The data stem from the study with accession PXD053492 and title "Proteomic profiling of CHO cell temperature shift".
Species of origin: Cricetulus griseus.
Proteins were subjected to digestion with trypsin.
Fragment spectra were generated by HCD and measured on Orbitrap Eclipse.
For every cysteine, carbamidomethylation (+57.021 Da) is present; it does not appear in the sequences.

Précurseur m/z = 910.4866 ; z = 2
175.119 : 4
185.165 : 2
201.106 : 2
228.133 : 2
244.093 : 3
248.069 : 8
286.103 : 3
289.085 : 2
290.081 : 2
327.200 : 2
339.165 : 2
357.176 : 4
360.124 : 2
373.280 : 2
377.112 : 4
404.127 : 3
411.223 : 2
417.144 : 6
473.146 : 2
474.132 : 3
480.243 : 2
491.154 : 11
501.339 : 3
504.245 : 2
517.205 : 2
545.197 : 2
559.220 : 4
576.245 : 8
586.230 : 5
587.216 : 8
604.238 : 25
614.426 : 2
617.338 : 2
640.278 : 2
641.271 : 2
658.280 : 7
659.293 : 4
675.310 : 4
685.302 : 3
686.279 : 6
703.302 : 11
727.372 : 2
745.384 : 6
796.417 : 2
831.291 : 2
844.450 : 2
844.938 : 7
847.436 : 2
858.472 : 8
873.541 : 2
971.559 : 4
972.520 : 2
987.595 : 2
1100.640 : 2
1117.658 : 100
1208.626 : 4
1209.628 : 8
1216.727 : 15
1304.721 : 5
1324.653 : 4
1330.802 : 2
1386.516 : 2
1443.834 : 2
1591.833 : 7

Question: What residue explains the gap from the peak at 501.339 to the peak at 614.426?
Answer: Between the peaks lies a gap of 113.087, matching leucine or isoleucine (L/I), for which the residue mass is 113.084.

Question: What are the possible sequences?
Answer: SCENLVPFSTALQLLK
Match confidence: high, 99%

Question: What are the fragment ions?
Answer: 373.280 = y3 | 501.339 = y4 | 614.426 = y5 | 873.541 = y8 | 1117.658 = y10 | 1216.727 = y11 | 248.069 = b2 | 377.112 = b3 | 491.154 = b4 | 604.238 = b5 | 703.302 = b6 | 1100.640 = y10-NH3 | 473.146 = b4-H2O | 474.132 = b4-NH3 | 586.230 = b5-H2O | 587.216 = b5-NH3 | 685.302 = b6-H2O | 686.279 = b6-NH3 | 576.245 = a5 | 675.310 = a6 | 228.133 = internal NL | 244.093 = internal EN | 290.081 = internal CE | 327.200 = internal NLV | 339.165 = internal ENL-H2O | 357.176 = internal ENL | 504.245 = internal PFSTA | 517.205 = internal CENL

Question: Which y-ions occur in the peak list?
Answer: y3, y4, y5, y8, y10 and y11.